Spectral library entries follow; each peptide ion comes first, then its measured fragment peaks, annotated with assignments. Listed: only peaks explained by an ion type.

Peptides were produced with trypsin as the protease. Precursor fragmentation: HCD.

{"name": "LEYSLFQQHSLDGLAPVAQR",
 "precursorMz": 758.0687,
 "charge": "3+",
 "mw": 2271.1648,
 "peak_mz": [175.119, 197.128, 215.139, 223.108, 243.134, 251.103, 276.134, 285.672, 303.178, 374.215, 406.198, 473.284, 475.219, 493.230, 553.310, 570.337, 632.345, 641.374, 687.369, 687.867, 696.374, 751.398, 751.896, 754.458, 760.404, 811.479, 824.932, 825.431, 833.938, 890.480, 924.991, 925.488, 926.506, 933.996, 1006.522, 1007.020, 1015.528, 1039.591, 1071.043, 1071.544, 1080.049, 1126.622, 1263.681, 1374.716, 1391.737, 1518.723],
 "I": [0.08, 0.04, 0.64, 0.04, 0.69, 0.06, 0.06, 0.17, 0.03, 0.13, 0.07, 0.07, 0.10, 0.05, 0.04, 1.00, 0.10, 0.45, 0.06, 0.07, 0.04, 0.09, 0.11, 0.06, 0.06, 0.48, 0.04, 0.05, 0.33, 0.17, 0.05, 0.07, 0.36, 0.33, 0.08, 0.13, 0.56, 0.18, 0.05, 0.07, 0.10, 0.38, 0.27, 0.03, 0.09, 0.04],
 "annotation": ["y1", "internal PV", "a2", "internal YS-CO", "b2", "internal YS", "internal FQ", "y5 2+", "y2", "y3", "b3", "y4", "b4-H2O", "b4", "y5-NH3", "y5", "y12 2+", "y6", "y13-H2O 2+", "y13-NH3 2+", "y13 2+", "y14-H2O 2+", "y14-NH3 2+", "y7", "y14 2+", "y8", "y15-H2O 2+", "y15-NH3 2+", "y15 2+", "y16 2+", "y17-H2O 2+", "y17-NH3 2+", "y9", "y17 2+", "y18-H2O 2+", "y18-NH3 2+", "y18 2+", "y10", "y19-H2O 2+", "y19-NH3 2+", "y19 2+", "y11", "y12", "y13-NH3", "y13", "b13"]}
ID confidence: 0.90